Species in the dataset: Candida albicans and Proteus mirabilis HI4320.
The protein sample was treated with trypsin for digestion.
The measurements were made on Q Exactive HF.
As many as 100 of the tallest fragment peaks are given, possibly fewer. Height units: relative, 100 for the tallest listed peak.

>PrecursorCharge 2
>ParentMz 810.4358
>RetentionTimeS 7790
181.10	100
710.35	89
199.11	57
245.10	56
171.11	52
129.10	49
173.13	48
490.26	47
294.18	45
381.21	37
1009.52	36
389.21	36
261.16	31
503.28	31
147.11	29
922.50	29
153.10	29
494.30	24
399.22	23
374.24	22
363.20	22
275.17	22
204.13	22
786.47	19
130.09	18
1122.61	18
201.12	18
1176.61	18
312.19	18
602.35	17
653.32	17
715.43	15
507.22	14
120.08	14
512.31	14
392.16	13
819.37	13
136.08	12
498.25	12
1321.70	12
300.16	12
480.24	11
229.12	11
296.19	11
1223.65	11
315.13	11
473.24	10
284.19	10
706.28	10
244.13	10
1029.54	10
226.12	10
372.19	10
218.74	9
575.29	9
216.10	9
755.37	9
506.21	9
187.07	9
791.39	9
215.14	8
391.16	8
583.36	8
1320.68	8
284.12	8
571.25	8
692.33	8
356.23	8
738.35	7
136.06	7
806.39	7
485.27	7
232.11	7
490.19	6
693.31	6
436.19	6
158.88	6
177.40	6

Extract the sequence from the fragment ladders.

For precursor m/z 810.4358 and charge 2+: neutral mass 1618.857 Da.

Beginning at water plus a proton (19.018), read the y ions from the C-terminus:
y1 147.11: +128.09 = K
y2 204.13: +57.02 = G
y3 275.17: +71.04 = A
y4 389.21: +114.04 = N
y5 490.26: +101.05 = T
y6 653.32: +163.06 = Y
y7 710.35: +57.03 = G
y9 922.50: +212.15 = a gap that may be L/I + V (this step gives no order)
y10 1009.52: +87.02 = S
y11 1122.61: +113.09 = L/I
y12 1223.65: +101.04 = T
Mass difference, last y ion to MH+: 396.21 = an unread stretch

For the b series, read from the N-terminus and start from a proton (1.007):
b? 187.07: +186.06 = a gap that may be W, or A + D, or E + G (this step gives no order)
b? 300.16: +113.09 = L/I
b? 498.25: +198.09 = a gap that may be P + T (this step gives no order)

Joining the ladders at b 300.16 and y 1223.65: 97.06 = P

So far the sequence reads <186.06>LPTLS<212.15>GYTNAGK, with masses in place of the unread parts. Each L may be isoleucine.

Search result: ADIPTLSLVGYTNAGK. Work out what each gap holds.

AD accounts for the 186.06 gap (calc. 186.064).
LV accounts for the 212.15 gap (calc. 212.152).
Peptide mass: 1618.857 Da (calculated).

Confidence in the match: confident
Fragment ions: 710.35: y7 | 129.10: y1-H2O | 490.26: y5 | 294.18: internal IPT-H2O | 1009.52: y10 | 389.21: y4 | 147.11: y1 | 922.50: y9 | 399.22: internal PTLS | 275.17: y3 | 204.13: y2 | 130.09: y1-NH3 | 1122.61: y11 | 312.19: internal IPT | 653.32: y6 | 512.31: internal PTLSL | 136.08: imm(Y) | 498.25: b5 | 300.16: b3 | 480.24: b5-H2O | 1223.65: y12 | 473.24: y5-NH3 | 372.19: y4-NH3 | 187.07: b2 | 692.33: y7-H2O | 693.31: y7-NH3
Likely also present: TVPM[Oxidation]FNEALVELNK (2+, m/z 810.92): 201.12: b2 | 261.16: y2 | 374.24: y3 | 503.28: y4 | 602.35: y5 | 715.43: y6 | 786.47: y7